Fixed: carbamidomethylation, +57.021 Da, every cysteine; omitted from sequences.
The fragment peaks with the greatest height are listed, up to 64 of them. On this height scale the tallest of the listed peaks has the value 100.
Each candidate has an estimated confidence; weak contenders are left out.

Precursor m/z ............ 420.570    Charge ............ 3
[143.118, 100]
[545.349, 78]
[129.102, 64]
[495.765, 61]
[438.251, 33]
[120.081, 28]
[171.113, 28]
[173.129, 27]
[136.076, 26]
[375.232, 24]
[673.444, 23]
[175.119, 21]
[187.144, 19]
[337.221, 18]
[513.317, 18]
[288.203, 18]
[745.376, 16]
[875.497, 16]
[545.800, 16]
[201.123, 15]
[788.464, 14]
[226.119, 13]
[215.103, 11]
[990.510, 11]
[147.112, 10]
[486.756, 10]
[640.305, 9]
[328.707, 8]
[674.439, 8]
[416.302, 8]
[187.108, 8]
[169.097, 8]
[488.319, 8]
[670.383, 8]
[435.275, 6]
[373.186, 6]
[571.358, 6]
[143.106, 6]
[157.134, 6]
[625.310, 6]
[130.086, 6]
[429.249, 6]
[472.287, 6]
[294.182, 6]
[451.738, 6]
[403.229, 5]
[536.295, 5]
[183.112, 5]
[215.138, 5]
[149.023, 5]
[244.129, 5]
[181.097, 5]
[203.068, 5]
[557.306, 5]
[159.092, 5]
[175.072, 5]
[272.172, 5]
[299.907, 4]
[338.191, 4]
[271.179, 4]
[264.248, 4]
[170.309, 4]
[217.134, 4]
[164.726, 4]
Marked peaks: 175.119 y1 +R | 288.203 y2 +L | 375.232 y3 +S | 488.319 y4 +I | 337.221 y6++ +KG | 788.464 y7 +D | 875.497 y8 +S | 438.251 y8++ | 495.765 y9++ +D | 171.113 b2 +GL | 486.756 b10++ | 271.179 y2-NH3 | 328.707 y6-NH3++ | 429.249 y8-H2O++ | 536.295 y10-H2O++ | 143.118 a2 | 173.129 int. IS-CO | 175.072 int. DS-CO | 183.112 int. IS-H2O | 187.108 int. VD-CO | 201.123 int. IS | 203.068 int. DS | 215.103 int. VD | 244.129 int. DK
Ranking:
1) GLVDSDKGISLR [near certain]
Modifications: none
Formula: C53H94N16O19
Calculated monoisotopic mass: 1258.6881 Da
Explained intensity: 49%
Bond coverage: 9 of 11
Species: Homo sapiens
Neutral mass: 1258.688 Da

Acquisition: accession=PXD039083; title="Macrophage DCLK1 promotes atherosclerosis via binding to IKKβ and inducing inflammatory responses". Sampled organism(s): Homo sapiens. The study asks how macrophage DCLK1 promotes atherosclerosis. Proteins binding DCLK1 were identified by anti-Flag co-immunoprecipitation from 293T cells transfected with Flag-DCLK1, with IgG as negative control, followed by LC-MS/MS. The sample: strain: HEK293T; material: cell lysate immunoprecipitate; genotype: Flag-DCLK1 overexpression; extract: co-immunoprecipitation. Digestion: trypsin. The measurements used Q Exactive Plus as the mass spectrometer and HCD for fragmentation.